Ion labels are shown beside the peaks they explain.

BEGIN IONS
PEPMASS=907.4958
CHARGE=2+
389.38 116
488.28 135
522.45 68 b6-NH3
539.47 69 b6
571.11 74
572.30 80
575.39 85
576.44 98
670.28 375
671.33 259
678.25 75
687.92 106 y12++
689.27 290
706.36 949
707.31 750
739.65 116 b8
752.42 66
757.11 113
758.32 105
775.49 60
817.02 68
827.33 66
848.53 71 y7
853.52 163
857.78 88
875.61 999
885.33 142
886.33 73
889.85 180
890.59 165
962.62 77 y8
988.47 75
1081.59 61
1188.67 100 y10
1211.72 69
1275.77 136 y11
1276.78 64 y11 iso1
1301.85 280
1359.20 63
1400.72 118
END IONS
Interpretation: [+26.0157]-GGGNQVSLLNVVM[+15.9949]DLKK
ID confidence: 30%

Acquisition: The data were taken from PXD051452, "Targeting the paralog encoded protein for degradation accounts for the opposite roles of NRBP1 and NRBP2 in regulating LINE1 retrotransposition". The analysed material came from Homo sapiens. Experimental condition: strain: MCF-7; material: cells; extract: immunoprecipitate, in-gel trypsin digest. Protease: trypsin. Fragment m/z values are accurate only to about 0.5.